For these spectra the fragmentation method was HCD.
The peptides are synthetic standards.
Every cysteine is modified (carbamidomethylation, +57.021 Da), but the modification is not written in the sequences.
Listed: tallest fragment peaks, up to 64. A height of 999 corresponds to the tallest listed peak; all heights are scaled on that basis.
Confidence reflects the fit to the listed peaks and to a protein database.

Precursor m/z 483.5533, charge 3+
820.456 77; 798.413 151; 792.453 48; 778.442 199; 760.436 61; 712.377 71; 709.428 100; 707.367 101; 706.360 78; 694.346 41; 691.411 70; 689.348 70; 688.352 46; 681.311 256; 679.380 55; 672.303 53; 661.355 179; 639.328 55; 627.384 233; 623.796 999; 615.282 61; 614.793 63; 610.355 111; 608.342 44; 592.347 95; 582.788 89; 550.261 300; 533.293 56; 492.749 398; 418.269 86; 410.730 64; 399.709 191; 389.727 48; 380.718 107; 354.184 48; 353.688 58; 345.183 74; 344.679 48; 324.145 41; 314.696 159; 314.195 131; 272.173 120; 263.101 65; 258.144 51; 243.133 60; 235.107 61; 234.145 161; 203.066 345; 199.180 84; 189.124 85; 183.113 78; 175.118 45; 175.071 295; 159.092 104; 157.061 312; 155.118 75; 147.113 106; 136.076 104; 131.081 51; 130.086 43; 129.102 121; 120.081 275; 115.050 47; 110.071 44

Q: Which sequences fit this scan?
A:
* SDFDWHQDALSK	99%

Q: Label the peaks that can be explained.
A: {"y1": 147.11, "y2": 234.15, "y4": 418.27, "y5": 533.29, "y6": 661.36, "y7": 798.41, "y7++": 399.71, "y8++": 492.75, "y9++": 550.26, "y10++": 623.80, "y11++": 681.31, "b2": 203.07, "y1-H2O": 129.10, "y1-NH3": 130.09, "y5-H2O++": 258.14, "y10-H2O++": 614.79, "y10-NH3++": 615.28, "y11-H2O++": 672.30, "a2": 175.07, "internal-DF-CO": 235.11, "internal-DF": 263.10, "internal-WH": 324.15, "immonium H": 110.07, "immonium F": 120.08, "immonium W": 159.09}

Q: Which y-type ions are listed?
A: y1, y2, y4, y5, y6, y7, y8, y9, y10 and y11.

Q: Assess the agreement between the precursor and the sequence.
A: Referenced to the computed m/z of 483.5529, the error is +0.9 ppm.

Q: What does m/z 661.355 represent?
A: At m/z 661.355 the ion is y6, which denotes the last 6 residues (QDALSK), charge 1+.

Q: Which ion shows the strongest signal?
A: The ion at m/z 623.796 is y10++, corresponding to the last 10 residues (FDWHQDALSK), charge 2+.